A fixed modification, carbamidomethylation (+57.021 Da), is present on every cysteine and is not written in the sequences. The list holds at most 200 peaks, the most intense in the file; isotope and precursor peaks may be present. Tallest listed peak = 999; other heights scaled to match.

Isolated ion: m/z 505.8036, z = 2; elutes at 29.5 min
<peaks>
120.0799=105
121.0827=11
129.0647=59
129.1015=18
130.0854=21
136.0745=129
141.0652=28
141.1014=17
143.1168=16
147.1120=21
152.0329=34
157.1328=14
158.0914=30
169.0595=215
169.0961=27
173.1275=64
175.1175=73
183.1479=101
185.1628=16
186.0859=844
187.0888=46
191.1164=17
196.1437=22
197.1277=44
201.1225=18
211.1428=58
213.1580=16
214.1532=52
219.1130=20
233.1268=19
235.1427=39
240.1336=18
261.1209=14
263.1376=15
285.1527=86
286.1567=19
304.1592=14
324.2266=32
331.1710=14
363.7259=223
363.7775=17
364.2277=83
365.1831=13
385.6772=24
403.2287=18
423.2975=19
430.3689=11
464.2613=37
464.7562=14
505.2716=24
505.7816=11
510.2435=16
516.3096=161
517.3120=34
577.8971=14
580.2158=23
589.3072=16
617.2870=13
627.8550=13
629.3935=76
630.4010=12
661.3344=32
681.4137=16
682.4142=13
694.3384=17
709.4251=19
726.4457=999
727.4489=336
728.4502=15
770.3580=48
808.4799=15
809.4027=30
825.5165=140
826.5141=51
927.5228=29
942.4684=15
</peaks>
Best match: GQVPILVER (confidence 0.99)
Monoisotopic mass: 1009.5920 Da | Intensity explained: 75% | Cleavages seen: 7 of 8 | Neutral mass: 1009.593 Da | Order not fixed by the main ion series: G1-Q2
Fragment matches:
175.1175: y1
304.1592: y2
403.2287: y3
516.3096: y4
629.3935: y5
726.4457: y6
363.7259: y6 2+
825.5165: y7
186.0859: b2
285.1527: b3
709.4251: y6-NH3
808.4799: y7-NH3
169.0595: b2-NH3
365.1831: b4-NH3
158.0914: a2
183.1479: internal-PI-CO
185.1628: internal-LV-CO
197.1277: internal-VP
211.1428: internal-PI
213.1580: internal-LV
324.2266: internal-PIL
187.0888: b2 13C
286.1567: b3 13C
364.2277: y6 2+ 13C
517.3120: y4 13C
630.4010: y5 13C
727.4489: y6 13C
728.4502: y6 13C2
826.5141: y7 13C

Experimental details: Proteins were cut into peptides with trypsin. How were the spectra acquired? On Orbitrap Exploris 480, using HCD.